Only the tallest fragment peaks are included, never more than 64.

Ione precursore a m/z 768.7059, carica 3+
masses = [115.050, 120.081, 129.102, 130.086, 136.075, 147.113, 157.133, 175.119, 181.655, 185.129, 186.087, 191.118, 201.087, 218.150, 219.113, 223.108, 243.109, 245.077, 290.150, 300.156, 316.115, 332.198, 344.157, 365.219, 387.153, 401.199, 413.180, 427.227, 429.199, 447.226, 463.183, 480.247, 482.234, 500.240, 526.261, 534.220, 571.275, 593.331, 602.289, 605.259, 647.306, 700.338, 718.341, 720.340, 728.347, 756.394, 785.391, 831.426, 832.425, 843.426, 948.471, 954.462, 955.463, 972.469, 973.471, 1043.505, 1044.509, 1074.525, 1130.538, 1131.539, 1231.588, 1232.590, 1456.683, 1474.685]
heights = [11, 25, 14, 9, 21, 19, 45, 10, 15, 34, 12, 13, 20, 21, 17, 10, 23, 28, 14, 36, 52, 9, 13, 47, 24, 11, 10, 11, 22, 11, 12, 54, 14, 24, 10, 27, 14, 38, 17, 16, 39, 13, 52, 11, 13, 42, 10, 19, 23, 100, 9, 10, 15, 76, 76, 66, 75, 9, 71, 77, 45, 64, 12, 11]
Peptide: LADEAFALGGQTSAESYLDFAK [0.99]
Elemental formula: C103H154N24O36; Intensity explained: 85%; Cleavages seen: 18 of 21; Protein: Biotin-dependent acyl-coenzyme A carboxylase alpha3 subunit (accA3, P96890); Residues: 54-75; Taxon: Mycobacterium tuberculosis; Neutral mass: 2303.096 Da
Peak labels:
GG internal	115.050
F immonium	120.081
y1-H2O	129.102
y1-NH3	130.086
Y immonium	136.075
y1	147.113
a2	157.133
b2	185.129
GQ internal	186.087
AF-CO internal	191.118
EA internal	201.087
y2	218.150
AF internal	219.113
GGQ internal	243.109
DE internal	245.077
AFA internal	290.150
b3	300.156
ADE internal	316.115
FAL internal	332.198
GGQT internal	344.157
y3	365.219
ADEA internal	387.153
b4	429.199
LDFA internal	447.226
DEAF internal	463.183
y4	480.247
b5	500.240
y5	593.331
b6	647.306
b7-H2O	700.338
b7	718.341
y14-H2O^2+	728.347
y6	756.394
b8	831.426
y7	843.426
y8-H2O	954.462
y8	972.469
y8 isotope	973.471
y9	1043.505
y9 isotope	1044.509
y10	1130.538
y10 isotope	1131.539
y11	1231.588
y11 isotope	1232.590

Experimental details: This one is from Mycobacterium tuberculosis H37Rv. The enzyme used for digestion was trypsin. Data acquired on Orbitrap Eclipse.